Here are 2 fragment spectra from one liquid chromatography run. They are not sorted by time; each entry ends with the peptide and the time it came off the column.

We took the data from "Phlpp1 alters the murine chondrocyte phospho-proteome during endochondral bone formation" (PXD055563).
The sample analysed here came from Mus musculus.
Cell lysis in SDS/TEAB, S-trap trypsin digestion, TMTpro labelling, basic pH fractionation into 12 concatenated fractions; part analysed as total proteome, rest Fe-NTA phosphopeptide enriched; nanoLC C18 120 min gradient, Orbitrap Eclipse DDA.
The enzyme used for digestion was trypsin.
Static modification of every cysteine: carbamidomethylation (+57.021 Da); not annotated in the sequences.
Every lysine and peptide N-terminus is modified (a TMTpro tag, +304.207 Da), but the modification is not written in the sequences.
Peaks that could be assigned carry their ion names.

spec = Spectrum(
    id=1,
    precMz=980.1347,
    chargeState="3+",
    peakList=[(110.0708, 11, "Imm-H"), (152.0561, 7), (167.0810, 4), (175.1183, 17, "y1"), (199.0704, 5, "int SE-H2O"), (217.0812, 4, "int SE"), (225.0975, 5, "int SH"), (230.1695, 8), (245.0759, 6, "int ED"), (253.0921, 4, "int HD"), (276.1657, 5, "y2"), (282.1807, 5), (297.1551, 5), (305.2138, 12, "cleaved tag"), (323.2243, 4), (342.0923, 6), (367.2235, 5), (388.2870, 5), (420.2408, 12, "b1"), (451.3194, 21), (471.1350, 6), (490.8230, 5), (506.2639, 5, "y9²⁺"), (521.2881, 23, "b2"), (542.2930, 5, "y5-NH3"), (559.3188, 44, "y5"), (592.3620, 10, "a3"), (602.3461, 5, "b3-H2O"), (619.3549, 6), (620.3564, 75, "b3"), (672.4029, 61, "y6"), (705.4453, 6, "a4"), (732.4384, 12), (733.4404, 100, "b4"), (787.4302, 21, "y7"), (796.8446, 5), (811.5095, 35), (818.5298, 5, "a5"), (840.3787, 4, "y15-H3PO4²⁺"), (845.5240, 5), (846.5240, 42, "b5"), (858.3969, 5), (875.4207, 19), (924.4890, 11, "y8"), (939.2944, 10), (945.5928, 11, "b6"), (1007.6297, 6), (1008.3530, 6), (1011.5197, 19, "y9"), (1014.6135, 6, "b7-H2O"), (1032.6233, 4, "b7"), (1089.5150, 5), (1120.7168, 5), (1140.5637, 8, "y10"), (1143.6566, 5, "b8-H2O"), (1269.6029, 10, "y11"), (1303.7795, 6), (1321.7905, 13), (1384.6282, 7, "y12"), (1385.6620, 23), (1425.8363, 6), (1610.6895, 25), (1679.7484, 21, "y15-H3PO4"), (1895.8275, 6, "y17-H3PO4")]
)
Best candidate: DTVIIVSEPS[Phospho]EDEESHDLPSVTR [near certain]
Elution time: 87.4 minutes

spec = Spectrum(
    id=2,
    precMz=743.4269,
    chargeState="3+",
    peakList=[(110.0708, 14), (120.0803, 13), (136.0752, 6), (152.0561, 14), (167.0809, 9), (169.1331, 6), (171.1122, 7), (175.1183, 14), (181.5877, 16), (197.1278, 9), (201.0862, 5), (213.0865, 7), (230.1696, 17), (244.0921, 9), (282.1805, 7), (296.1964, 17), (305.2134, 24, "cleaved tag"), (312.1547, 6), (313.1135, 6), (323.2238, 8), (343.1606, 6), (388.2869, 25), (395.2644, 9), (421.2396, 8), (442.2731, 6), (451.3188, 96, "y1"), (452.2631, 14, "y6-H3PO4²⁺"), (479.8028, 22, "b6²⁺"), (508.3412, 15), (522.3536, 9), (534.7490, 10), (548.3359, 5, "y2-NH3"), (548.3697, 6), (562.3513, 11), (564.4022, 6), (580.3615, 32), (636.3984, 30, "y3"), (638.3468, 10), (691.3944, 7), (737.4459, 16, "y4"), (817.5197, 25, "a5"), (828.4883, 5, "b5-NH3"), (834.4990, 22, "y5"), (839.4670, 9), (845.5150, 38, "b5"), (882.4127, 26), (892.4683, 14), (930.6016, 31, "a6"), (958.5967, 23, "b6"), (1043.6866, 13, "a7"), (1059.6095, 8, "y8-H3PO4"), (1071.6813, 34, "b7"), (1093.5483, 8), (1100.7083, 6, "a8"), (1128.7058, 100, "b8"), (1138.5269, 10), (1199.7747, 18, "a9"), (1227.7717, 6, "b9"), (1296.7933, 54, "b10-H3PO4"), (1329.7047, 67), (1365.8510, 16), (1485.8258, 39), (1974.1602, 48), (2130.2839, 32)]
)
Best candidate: REAALILGVS[Phospho]PTANK [near certain]
Elution time: 89.8 minutes